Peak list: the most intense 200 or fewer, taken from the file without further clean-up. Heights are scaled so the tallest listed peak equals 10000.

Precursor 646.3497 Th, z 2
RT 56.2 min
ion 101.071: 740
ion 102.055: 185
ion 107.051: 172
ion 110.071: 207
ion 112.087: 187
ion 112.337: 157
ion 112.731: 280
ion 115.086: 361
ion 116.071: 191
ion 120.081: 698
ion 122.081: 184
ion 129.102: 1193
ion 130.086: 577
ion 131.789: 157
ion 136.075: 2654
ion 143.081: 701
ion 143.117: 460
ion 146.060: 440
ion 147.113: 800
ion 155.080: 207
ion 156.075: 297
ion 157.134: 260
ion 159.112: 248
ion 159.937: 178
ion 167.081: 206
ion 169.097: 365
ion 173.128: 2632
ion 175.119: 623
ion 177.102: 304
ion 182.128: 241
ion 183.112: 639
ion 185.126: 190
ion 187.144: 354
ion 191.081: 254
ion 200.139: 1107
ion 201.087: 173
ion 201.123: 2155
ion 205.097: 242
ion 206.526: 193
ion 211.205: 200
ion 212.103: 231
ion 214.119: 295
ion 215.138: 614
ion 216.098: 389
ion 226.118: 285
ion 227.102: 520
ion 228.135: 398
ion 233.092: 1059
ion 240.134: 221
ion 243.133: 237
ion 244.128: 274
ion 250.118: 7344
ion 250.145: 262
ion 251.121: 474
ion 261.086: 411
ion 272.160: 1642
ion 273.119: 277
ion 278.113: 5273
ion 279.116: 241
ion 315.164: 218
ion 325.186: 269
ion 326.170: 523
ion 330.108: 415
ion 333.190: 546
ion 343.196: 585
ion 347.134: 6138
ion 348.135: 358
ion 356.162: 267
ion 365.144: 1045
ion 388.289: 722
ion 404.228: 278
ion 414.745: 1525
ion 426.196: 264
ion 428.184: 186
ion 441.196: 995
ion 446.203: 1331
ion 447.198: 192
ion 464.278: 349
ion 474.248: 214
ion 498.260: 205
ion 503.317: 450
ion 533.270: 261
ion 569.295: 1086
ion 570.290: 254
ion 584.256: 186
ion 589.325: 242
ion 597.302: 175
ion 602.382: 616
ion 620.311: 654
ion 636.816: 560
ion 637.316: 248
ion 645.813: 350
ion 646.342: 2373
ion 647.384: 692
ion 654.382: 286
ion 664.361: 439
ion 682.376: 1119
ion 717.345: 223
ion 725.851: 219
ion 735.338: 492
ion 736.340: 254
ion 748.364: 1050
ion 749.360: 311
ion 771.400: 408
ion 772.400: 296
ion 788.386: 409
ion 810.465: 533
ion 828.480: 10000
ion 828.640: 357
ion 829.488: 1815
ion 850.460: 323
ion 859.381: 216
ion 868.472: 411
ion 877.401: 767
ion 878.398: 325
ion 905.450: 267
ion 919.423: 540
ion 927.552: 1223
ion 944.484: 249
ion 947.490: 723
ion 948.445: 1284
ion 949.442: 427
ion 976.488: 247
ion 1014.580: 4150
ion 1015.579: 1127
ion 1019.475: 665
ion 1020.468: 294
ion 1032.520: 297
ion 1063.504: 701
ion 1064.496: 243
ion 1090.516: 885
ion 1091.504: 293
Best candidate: NYSVPEVDKLK
Confidence: secure
Mods: none
Precursor mass error: +2.2 ppm
Intensity explained: 57%
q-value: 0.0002
Protein's organism: Marchantia polymorpha
Observed mass: 1290.685 Da
Order taken from the database: P5-E6, K9-L10
Annotated peaks:
147.11  y_1+
388.29  y_3+
503.32  y_4+
602.38  y_5+
828.48  y_7+
414.75  y_7++
927.55  y_8+
464.28  y_8++
1014.58  y_9+
589.33  y_10++
278.11  b_2+
365.14  b_3+
129.10  y_1-H2O+
130.09  y_1-NH3+
810.47  y_7-H2O+
261.09  b_2-NH3+
347.13  b_3-H2O+
446.20  b_4-H2O+
250.12  a_2+
646.34  prec++
227.10  internal-PE
244.13  internal-DK
326.17  internal-VPE
441.20  internal-PEVD
569.30  internal-PEVDK
682.38  internal-PEVDKL
102.06  immonium E
136.08  immonium Y
251.12  a_2+ isotope
279.12  b_2+ isotope
348.14  b_3-H2O+ isotope
829.49  y_7+ isotope
1015.58  y_9+ isotope
Likely co-fragmented peptide: SLAAAEGSAEAWK, charge 2, m/z 645.82; its peaks: b_2+ 201.12, b_3+ 272.16, y_2+ 333.19, b_4+ 343.20, y_3+ 404.23, y_4+ 533.27, y_7+ 748.36, y_8+ 877.40, y_9+ 948.45, y_10+ 1019.48, y_11+ 1090.52

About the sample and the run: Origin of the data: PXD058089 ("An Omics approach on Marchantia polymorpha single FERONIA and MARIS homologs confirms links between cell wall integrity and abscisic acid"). The sample analysed here came from Marchantia polymorpha. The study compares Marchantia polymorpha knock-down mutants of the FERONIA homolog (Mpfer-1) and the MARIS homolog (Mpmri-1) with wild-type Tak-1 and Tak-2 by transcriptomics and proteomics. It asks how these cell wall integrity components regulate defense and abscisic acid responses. The sample: run type: fraction series; material: thallus with rhizoids; pooled conditions: Tak-1, Tak-2, Mpfer-1, Mpmri-1; extract: strong cation exchange fractionation; fraction: SCX fraction 6. Proteins were cut into peptides with trypsin. Instrument used: Q Exactive Plus. Fragmentation used: HCD.